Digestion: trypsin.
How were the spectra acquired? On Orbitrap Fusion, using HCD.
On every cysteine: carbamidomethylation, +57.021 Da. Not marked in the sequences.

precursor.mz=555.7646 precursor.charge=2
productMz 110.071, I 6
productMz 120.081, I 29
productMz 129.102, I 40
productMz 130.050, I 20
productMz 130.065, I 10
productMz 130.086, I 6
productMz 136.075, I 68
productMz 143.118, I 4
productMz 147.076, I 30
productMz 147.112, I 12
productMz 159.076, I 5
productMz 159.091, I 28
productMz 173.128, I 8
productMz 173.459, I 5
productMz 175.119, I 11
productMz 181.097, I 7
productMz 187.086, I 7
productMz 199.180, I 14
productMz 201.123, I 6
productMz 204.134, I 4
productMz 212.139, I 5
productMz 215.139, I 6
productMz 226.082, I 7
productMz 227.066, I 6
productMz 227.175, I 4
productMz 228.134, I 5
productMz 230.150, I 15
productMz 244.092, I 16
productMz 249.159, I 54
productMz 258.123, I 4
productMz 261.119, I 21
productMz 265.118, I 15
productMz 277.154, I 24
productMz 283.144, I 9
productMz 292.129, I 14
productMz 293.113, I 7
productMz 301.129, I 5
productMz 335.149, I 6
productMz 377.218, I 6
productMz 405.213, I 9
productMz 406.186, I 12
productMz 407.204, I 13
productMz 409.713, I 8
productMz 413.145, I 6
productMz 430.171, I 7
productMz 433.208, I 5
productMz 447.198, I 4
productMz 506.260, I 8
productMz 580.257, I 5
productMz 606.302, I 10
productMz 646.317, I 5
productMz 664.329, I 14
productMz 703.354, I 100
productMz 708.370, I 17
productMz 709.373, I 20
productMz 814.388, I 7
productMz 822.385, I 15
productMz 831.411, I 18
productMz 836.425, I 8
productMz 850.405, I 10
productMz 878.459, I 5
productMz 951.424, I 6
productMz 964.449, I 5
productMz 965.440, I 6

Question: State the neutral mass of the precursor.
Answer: With 1.00728 as the proton mass, (m/z − 1.00728) × 2 = 1109.515 Da.

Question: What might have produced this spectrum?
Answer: TKFESAWNQ
Estimated probability: 99%

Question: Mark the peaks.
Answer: 120.081: immonium F, 130.050: y1-NH3, 147.076: y1, 159.091: immonium W, 212.139: b2-H2O, 230.150: b2, 244.092: y2-NH3, 261.119: y2, 377.218: b3, 405.213: int(KFE), 430.171: y3-NH3, 447.198: y3, 506.260: b4, 646.317: b6-H2O, 664.329: b6, 850.405: b7, 964.449: b8